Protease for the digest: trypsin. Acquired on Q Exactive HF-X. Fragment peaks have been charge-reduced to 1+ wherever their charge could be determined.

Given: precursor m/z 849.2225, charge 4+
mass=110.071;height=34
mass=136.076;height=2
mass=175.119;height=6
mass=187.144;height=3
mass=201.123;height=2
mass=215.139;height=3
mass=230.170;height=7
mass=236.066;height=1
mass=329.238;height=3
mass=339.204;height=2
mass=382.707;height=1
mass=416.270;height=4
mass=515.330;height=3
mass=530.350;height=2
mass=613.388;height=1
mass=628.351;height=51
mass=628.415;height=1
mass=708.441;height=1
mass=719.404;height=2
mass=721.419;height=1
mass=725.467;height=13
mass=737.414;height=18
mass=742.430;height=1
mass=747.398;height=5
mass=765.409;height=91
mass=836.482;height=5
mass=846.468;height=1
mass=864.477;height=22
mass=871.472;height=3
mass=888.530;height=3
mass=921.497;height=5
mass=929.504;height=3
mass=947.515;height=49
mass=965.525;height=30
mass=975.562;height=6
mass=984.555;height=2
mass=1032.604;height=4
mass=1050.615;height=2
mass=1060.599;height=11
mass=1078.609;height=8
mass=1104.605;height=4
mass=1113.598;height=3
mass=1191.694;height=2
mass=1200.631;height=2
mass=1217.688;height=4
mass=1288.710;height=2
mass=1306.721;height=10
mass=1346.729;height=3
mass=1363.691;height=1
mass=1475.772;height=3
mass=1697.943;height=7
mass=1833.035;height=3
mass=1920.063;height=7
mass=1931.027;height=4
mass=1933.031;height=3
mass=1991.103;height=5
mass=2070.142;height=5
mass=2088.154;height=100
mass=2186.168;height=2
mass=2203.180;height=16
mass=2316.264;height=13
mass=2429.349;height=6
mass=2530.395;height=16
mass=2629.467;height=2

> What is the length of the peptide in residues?
It has 27 residues.

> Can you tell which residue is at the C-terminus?
Arginine (R)

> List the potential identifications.
[+229.1629]-VSPDHVTLLDPASK[+229.1629]EELESYPLGAIVR (very strong)

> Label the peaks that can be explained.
[(175.12, "y1"), (515.33, "y5"), (628.42, "y6"), (725.47, "y7"), (888.53, "y8"), (975.56, "y9"), (1104.61, "y10"), (1217.69, "y11"), (1346.73, "y12"), (1475.77, "y13"), (1833.04, "y14"), (1920.06, "y15"), (1991.10, "y16"), (2088.15, "y17"), (2203.18, "y18"), (2316.26, "y19"), (2429.35, "y20"), (2530.40, "y21"), (2629.47, "y22"), (329.24, "b1"), (416.27, "b2"), (628.35, "b4"), (765.41, "b5"), (864.48, "b6"), (965.53, "b7"), (1078.61, "b8"), (1191.69, "b9"), (1306.72, "b10"), (708.44, "y7-17"), (2070.14, "y17-18"), (2186.17, "y18-17"), (747.40, "b5-18"), (846.47, "b6-18"), (947.52, "b7-18"), (1060.60, "b8-18"), (1288.71, "b10-18"), (737.41, "a5"), (836.48, "a6"), (1050.62, "a8"), (187.14, "int. TL-28"), (201.12, "int. VT"), (215.14, "int. TL"), (339.20, "int. PLGA"), (613.39, "int. PASK[+229.1629]"), (742.43, "int. PASK[+229.1629]E"), (871.47, "int. PASK[+229.1629]EE"), (110.07, "imm H"), (136.08, "imm Y"), (230.17, "tag ion")]